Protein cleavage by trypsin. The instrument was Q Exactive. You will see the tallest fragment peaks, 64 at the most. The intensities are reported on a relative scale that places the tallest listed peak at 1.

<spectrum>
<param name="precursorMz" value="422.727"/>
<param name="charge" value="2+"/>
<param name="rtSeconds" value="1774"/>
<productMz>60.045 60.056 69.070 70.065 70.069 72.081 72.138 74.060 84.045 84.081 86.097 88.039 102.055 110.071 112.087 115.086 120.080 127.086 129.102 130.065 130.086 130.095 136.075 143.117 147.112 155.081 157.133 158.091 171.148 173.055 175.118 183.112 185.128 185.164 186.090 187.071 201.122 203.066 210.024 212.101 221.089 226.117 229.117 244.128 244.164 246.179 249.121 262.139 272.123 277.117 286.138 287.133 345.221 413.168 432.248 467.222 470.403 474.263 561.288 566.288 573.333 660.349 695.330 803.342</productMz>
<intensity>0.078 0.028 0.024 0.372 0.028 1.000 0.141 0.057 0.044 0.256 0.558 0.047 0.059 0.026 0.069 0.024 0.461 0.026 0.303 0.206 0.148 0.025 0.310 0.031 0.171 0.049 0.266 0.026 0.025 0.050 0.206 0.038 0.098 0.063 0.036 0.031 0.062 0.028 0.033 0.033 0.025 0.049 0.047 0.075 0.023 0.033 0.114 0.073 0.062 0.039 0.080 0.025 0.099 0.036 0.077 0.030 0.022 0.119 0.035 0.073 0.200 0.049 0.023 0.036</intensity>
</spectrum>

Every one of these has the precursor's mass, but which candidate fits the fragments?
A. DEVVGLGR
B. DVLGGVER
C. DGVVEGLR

Answer: C
Matched b and y fragment ions: 2 for A, 1 for B and 6 for C.

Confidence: very strong
What each peak is: 72.08 imm. V, 84.05 imm. E-18, 86.10 imm. L/I, 88.04 a1, 102.06 imm. E, 112.09 imm. R-17, 158.09 y1-17, 173.06 b2, 175.12 y1, 244.13 a3, 272.12 b3, 286.14 internal VEG, 345.22 y3, 474.26 y4, 573.33 y5